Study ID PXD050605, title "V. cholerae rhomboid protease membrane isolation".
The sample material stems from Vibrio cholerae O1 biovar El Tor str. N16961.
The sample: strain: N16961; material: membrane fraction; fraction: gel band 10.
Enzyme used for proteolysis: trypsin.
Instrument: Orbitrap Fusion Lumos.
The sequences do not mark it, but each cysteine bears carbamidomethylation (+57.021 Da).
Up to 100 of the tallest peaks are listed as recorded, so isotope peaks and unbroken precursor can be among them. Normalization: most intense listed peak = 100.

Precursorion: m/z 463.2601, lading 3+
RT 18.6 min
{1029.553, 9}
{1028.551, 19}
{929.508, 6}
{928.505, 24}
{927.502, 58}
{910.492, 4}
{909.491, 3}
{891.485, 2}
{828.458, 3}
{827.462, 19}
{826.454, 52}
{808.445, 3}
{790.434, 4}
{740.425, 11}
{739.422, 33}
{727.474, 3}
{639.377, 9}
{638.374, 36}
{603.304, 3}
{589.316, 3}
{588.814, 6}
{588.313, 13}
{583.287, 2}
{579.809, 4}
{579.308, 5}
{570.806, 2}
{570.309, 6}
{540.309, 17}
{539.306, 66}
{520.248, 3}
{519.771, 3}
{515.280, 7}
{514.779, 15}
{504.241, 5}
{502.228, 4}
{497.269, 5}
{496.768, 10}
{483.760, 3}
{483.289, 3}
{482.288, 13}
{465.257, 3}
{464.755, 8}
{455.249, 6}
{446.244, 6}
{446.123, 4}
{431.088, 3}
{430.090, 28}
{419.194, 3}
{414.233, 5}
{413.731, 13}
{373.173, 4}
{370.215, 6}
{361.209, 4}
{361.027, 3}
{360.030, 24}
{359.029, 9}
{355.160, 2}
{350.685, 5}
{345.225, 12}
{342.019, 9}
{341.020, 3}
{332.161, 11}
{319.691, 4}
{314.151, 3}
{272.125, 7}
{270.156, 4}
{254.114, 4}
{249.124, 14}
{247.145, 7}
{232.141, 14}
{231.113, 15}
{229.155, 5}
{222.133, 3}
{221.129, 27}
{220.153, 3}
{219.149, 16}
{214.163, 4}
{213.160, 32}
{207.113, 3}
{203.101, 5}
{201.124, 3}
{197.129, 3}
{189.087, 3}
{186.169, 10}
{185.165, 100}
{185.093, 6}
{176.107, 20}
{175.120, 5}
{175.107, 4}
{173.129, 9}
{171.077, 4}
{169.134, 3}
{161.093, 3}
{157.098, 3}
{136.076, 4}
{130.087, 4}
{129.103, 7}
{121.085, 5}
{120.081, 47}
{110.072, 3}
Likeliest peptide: IVFTTSTVGHIGR
Certainty: near certain
Modifications: none; Calculated mass: 1386.7619 Da; Precursor mass error: -2.5 ppm; Explained intensity: 78%; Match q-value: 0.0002; From protein: Oxidoreductase, short-chain dehydrogenase/reductase family (VC_1059, Q9KT46); Residues the ladder does not order: I1-V2
Fragment ions: 110.072 imm. H | 120.081 imm. F | 121.085 imm. F M+1 | 129.103 internal VG-CO | 157.098 internal VG | 161.093 internal TS-CO | 171.077 internal TS-H2O | 173.129 internal TV-CO | 175.107 internal TT-CO | 175.120 y1 | 185.093 internal TT-H2O | 185.165 a2 | 186.169 a2 M+1 | 189.087 internal TS | 201.124 internal TV | 203.101 internal TT | 213.160 b2 | 214.163 b2 M+1 | 219.149 internal VF-CO | 220.153 internal VF-CO M+1 | 221.129 internal FT-CO | 222.133 internal FT-CO M+1 | 231.113 internal FT-H2O | 232.141 y2 | 247.145 internal VF | 249.124 internal FT | 270.156 y5++ | 319.691 y6++ | 345.225 y3 | 361.209 y7-H2O++ | 370.215 y7++ | 413.731 y8++ | 414.233 y8++ M+1 | 455.249 y9-H2O++ | 482.288 y4 | 483.289 y4 M+1 | 514.779 y10++ | 515.280 y10++ M+1 | 539.306 y5 | 540.309 y5 M+1 | 579.308 y11-H2O++ | 579.809 y11-H2O++ M+1 | 588.313 y11++ | 588.814 y11++ M+1 | 589.316 y11++ M+2 | 638.374 y6 | 639.377 y6 M+1 | 739.422 y7 | 740.425 y7 M+1 | 808.445 y8-H2O | 826.454 y8 | 827.462 y8 M+1 | 828.458 y8 M+2 | 909.491 y9-H2O | 927.502 y9 | 928.505 y9 M+1 | 929.508 y9 M+2 | 1028.551 y10 | 1029.553 y10 M+1